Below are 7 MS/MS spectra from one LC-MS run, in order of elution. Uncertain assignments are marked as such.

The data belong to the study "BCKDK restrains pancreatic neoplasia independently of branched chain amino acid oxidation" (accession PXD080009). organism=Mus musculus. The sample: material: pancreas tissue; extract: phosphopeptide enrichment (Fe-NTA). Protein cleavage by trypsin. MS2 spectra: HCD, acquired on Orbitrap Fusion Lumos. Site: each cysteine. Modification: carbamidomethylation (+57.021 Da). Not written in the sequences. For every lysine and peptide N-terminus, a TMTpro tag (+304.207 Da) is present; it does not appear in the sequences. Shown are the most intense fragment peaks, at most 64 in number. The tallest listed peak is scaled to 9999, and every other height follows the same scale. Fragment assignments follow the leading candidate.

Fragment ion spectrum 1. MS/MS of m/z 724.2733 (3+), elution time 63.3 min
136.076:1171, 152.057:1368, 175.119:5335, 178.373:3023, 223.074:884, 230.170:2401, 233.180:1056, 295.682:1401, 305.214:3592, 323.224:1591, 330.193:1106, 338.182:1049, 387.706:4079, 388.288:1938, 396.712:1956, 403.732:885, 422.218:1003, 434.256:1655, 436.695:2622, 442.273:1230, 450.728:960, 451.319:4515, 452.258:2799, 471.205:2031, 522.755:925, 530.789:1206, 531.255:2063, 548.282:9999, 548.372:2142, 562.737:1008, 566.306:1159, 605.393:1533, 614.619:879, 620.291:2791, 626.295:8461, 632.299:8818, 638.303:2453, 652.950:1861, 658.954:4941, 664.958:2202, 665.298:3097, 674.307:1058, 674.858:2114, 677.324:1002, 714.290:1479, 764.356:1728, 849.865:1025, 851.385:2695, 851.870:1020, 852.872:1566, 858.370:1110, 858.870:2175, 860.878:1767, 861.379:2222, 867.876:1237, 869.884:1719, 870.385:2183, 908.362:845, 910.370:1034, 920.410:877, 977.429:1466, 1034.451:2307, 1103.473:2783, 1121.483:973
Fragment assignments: 175.119 [y1]; 548.282 [y4]; 677.324 [y5]; 764.356 [y6]; 851.385 [y7]; 434.256 [b1]; 295.682 [b2²⁺]; 436.695 [b4²⁺]; 531.255 [y4-NH3]; 920.410 [y8-H3PO4]; 977.429 [y9-H3PO4]; 1034.451 [y10-H3PO4]; 330.193 [b3-H3PO4²⁺]; 387.706 [b4-H3PO4²⁺]; 471.205 [b5-H3PO4²⁺]; 305.214 [cleaved tag]
Interpretation: ERS(ph)DS(ph)GGS(ph)SSEPFER
Certainty: 90%
Close rivals: ERS(ph)DS(ph)GGSS(ph)SEPFER (10%)
The peaks do not settle the modification site.
Mods: phosphorylation on S3, phosphorylation on S5 and phosphorylation on S8 | Intensity explained: 31% | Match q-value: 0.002 | Taxon: Mus musculus

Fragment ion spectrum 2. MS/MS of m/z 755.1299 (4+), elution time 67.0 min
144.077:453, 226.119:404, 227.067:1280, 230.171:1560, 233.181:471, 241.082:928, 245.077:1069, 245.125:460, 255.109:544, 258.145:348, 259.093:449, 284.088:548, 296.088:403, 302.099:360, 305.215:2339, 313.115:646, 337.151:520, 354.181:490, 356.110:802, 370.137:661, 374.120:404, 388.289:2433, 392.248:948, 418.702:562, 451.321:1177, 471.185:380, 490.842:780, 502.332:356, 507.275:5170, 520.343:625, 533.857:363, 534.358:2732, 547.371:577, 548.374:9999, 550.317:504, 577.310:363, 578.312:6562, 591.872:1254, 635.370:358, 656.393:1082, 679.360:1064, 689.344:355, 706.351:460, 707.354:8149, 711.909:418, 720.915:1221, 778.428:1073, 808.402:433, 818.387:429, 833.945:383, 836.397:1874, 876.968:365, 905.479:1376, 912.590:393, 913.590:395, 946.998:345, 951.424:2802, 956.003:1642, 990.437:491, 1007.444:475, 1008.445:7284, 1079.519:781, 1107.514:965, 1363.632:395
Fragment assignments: 451.321 [y1]; 548.374 [y2]; 490.842 [y3²⁺]; 534.358 [y4²⁺]; 591.872 [y5²⁺]; 656.393 [y6²⁺]; 720.915 [y7²⁺]; 778.428 [y8²⁺]; 876.968 [y10²⁺]; 905.479 [y11²⁺]; 956.003 [y12²⁺]; 392.248 [b1]; 507.275 [b2]; 578.312 [b3]; 707.354 [b4]; 836.397 [b5]; 951.424 [b6]; 1008.445 [b7]; 1107.514 [b8]; 711.909 [y7-H2O²⁺]; 833.945 [y9-NH3²⁺]; 946.998 [y12-H2O²⁺]; 689.344 [b4-H2O]; 818.387 [b5-H2O]; 990.437 [b7-H2O]; 550.317 [a3]; 679.360 [a4]; 808.402 [a5]; 1079.519 [a8]; 227.067 [int(ED-H2O)]; 241.082 [int(EE-H2O)]; 245.077 [int(ED)]; 255.109 [int(GS(-h2o)Q)]; 258.145 [int(GVT)]; 259.093 [int(EE)]; 284.088 [int(EDG-H2O)]; 302.099 [int(EDG)]; 313.115 [int(S(-h2o)QD)]; 356.110 [int(EED-H2O)]; 370.137 [int(GS(-h2o)QD)]; 374.120 [int(EED)]; 502.332 [int(SK-H2O)]; 520.343 [int(SK)]; 635.370 [int(DSK)]; 305.215 [cleaved tag]
Interpretation: SDAEEDGVTGS(-h2o)QDEEDSKPK
Certainty: 85%
Mods: dehydration on S11 | Intensity explained: 86% | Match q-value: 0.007 | Taxon: Mus musculus

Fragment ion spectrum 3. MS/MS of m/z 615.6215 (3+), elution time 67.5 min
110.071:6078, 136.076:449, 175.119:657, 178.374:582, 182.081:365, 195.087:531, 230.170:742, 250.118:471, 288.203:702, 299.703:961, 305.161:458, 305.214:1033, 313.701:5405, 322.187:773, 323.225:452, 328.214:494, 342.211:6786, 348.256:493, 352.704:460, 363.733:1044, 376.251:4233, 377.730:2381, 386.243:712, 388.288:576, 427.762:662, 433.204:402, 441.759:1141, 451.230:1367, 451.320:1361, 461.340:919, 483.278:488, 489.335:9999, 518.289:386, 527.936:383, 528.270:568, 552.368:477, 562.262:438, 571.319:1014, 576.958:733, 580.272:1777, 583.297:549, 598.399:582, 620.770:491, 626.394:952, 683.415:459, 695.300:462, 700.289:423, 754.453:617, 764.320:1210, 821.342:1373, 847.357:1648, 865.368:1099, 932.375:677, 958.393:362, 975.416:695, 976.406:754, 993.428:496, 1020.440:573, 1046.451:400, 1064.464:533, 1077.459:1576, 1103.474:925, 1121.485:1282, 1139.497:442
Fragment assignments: 322.187 [y2]; 451.230 [y3]; 580.272 [y4]; 695.300 [y5]; 376.251 [b1]; 489.335 [b2]; 626.394 [b3]; 313.701 [b3²⁺]; 683.415 [b4]; 342.211 [b4²⁺]; 754.453 [b5]; 377.730 [b5²⁺]; 441.759 [b6²⁺]; 305.161 [y2-NH3]; 562.262 [y4-H2O]; 764.320 [y6-H3PO4]; 865.368 [y7-H3PO4]; 993.428 [y8-H3PO4]; 1064.464 [y9-H3PO4]; 1121.485 [y10-H3PO4]; 483.278 [b7-H2O²⁺]; 348.256 [a1]; 461.340 [a2]; 598.399 [a3]; 195.087 [int(HG)]; 110.071 [imm(H)]; 305.214 [cleaved tag]
Interpretation: ALHGAQTS(ph)DEERF
Certainty: 75%
Close rivals: ALHGAQT(ph)SDEERF (25%)
The peaks do not settle the modification site.
Taxon: Mus musculus

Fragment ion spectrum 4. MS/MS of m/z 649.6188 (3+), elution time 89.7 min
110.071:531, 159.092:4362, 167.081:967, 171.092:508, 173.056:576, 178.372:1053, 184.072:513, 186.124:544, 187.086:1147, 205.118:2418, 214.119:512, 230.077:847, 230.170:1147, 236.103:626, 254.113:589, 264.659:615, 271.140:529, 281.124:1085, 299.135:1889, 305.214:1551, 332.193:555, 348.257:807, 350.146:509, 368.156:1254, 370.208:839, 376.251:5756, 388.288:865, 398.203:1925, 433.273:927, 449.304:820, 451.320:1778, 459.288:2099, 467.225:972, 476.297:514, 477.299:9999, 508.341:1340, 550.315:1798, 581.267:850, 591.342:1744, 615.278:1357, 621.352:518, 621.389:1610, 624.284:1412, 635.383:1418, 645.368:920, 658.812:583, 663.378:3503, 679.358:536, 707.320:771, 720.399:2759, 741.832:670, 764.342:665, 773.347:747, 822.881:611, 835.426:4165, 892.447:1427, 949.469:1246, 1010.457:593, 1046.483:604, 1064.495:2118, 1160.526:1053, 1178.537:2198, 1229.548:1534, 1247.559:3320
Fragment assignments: 205.118 [y2]; 376.251 [b1]; 477.299 [b2]; 663.378 [b3]; 720.399 [b4]; 835.426 [b5]; 892.447 [b6]; 949.469 [b7]; 1064.495 [b8]; 1178.537 [b9]; 459.288 [b2-H2O]; 645.368 [b3-H2O]; 1046.483 [b8-H2O]; 1160.526 [b9-H2O]; 1247.559 [b10-H3PO4]; 348.257 [a1]; 449.304 [a2]; 635.383 [a3]; 173.056 [int(GD)]; 186.124 [int(NV-CO)]; 214.119 [int(NV)]; 230.077 [int(DN)]; 281.124 [int(PSN-H2O)]; 299.135 [int(PSN)]; 398.203 [int(PSNV)]; 159.092 [imm(W)]; 305.214 [cleaved tag]
Interpretation: ATWGDGGDNS(ph)PSNVVS
Certainty: 98%
Mods: phosphorylation on S10 | Intensity explained: 64% | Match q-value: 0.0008 | Taxon: Mus musculus | Peptide ends: one end was not made by the enzyme

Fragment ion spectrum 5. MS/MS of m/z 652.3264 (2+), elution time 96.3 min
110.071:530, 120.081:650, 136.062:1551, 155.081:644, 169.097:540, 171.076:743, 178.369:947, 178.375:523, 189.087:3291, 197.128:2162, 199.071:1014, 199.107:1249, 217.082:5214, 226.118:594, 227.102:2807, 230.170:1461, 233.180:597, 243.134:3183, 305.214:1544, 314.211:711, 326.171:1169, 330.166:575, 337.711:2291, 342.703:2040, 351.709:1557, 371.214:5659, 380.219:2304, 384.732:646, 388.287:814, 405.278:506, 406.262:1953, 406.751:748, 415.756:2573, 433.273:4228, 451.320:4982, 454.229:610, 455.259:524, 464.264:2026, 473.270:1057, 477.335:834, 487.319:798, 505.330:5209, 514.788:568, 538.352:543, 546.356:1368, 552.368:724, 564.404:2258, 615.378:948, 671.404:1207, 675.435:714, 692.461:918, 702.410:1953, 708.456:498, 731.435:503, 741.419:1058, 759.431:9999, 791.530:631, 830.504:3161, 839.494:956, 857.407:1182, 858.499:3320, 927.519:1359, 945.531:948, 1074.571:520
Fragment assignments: 433.273 [b1]; 546.356 [b2]; 857.407 [b5]; 243.134 [y2-H2O]; 330.166 [y3-H2O]; 615.378 [b3-H3PO4]; 702.410 [b4-H3PO4]; 759.431 [b5-H3PO4]; 858.499 [b6-H3PO4]; 945.531 [b7-H3PO4]; 1074.571 [b8-H3PO4]; 405.278 [a1]; 305.214 [cleaved tag]
Interpretation: QLS(ph)SGVSEI
Certainty: 75%
Close rivals: QLSS(ph)GVSEI (25%)
The peaks do not settle the modification site.
Taxon: Mus musculus

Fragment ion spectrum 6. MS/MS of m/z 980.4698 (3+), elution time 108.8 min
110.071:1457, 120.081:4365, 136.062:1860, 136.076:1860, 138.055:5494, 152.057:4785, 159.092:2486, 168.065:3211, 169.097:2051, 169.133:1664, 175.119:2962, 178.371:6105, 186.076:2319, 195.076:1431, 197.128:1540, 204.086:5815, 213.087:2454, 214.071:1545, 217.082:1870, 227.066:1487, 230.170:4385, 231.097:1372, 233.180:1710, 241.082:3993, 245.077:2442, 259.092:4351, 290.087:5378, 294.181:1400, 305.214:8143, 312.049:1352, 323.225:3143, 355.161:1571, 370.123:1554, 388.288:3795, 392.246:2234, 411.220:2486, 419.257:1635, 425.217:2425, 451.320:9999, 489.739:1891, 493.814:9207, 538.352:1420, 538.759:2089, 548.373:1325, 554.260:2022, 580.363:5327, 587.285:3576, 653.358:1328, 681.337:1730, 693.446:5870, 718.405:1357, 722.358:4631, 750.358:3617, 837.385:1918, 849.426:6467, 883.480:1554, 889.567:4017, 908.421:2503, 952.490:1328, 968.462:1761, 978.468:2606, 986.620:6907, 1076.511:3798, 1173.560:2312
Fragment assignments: 451.320 [y1]; 580.363 [y2]; 693.446 [y3]; 889.567 [y5]; 986.620 [y6]; 493.814 [y6²⁺]; 392.246 [b1]; 681.337 [b4]; 750.358 [b5-H3PO4]; 849.426 [b6-H3PO4]; 978.468 [b7-H3PO4]; 294.181 [int(PPV)]; 305.214 [cleaved tag]
Interpretation: SSSDS(ph)VEEETVDSDTPPVLEK at M+1
Certainty: 95%
Mods: phosphorylation on S5 | Intensity explained: 34% | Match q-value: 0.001 | Taxon: Mus musculus

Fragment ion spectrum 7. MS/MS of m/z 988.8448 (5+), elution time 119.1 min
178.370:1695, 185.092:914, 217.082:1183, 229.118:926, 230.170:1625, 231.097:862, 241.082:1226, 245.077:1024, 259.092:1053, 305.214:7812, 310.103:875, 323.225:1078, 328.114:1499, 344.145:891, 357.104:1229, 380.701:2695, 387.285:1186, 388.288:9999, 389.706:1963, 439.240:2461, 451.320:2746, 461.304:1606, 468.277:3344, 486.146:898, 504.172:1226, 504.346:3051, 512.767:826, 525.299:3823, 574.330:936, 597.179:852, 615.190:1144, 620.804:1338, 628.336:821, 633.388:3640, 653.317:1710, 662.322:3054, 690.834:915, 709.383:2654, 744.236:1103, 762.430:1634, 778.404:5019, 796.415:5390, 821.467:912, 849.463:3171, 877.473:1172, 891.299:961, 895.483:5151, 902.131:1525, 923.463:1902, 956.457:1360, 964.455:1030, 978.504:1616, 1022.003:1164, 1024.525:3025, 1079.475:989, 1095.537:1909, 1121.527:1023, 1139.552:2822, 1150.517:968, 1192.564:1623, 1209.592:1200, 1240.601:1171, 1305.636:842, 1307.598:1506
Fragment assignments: 1192.564 [b17²⁺]; 305.214 [cleaved tag]
Interpretation: M(ox)VTALGTHWHPEHFCCVSCGEPFGEEGFHEREGRPYCR at M+1
Certainty: 55%
Close rivals: NVRCTCNGGVCPGSNDPCVEKPCPEDM(ox)QCVGYEASRR (15%)
The fragments do not clearly separate these candidates.